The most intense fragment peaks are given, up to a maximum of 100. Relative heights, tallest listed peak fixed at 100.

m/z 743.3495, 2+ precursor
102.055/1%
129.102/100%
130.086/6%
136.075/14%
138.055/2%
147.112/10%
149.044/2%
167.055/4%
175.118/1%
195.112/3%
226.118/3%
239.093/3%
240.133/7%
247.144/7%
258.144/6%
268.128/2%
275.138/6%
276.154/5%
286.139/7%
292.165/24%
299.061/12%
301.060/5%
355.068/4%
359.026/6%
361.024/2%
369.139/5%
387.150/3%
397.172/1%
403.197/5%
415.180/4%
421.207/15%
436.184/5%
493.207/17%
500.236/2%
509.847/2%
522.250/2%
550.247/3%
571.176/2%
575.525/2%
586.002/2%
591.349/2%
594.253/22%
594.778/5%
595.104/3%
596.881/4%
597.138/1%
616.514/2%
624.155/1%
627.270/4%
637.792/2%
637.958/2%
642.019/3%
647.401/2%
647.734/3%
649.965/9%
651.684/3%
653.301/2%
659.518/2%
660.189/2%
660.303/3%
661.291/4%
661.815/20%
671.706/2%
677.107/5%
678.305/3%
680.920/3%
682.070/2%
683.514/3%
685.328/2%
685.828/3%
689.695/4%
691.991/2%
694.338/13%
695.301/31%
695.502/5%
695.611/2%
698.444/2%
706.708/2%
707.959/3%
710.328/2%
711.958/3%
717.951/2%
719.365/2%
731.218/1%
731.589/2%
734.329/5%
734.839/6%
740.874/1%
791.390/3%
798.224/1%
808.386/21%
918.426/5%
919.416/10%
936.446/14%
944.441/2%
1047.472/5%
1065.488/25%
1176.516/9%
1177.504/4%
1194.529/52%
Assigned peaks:
| m/z | ion |
|---|---|
| 147.112 | y1 |
| 276.154 | y2 |
| 436.184 | y3 |
| 493.207 | y4 |
| 594.253 | y5 |
| 695.301 | y6 |
| 808.386 | y7 |
| 936.446 | y8 |
| 1065.488 | y9 |
| 1194.529 | y10 |
| 661.815 | y11++ |
| 292.165 | b2 |
| 421.207 | b3 |
| 550.247 | b4 |
| 678.305 | b5 |
| 791.390 | b6 |
| 129.102 | y1-H2O |
| 130.086 | y1-NH3 |
| 258.144 | y2-H2O |
| 918.426 | y8-H2O |
| 919.416 | y8-NH3 |
| 1047.472 | y9-H2O |
| 1176.516 | y10-H2O |
| 1177.504 | y10-NH3 |
| 653.301 | y11-NH3++ |
| 275.138 | b2-NH3 |
| 403.197 | b3-H2O |
| 660.303 | b5-H2O |
| 734.839 | parent-NH3++ |
| 369.139 | int. EEQ-H2O |
| 387.150 | int. EEQ |
| 500.236 | int. EEQL |
| 102.055 | Imm-E |
| 136.075 | Imm-Y |
Peptide: YKEEQLTTGC(cam)EK (0.99)
Precursor error: +1.8 ppm
Matched intensity: 69%
Cleavages seen: 11 of 11
From protein: BTB/POZ domain-containing protein 16 (BTBD16, Q32M84)
Taxon: Homo sapiens
Order taken from the database: none

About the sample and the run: Sample origin: Homo sapiens. Sample details: material: ejaculated spermatozoa. The digest was prepared with trypsin. Fragmentation = HCD.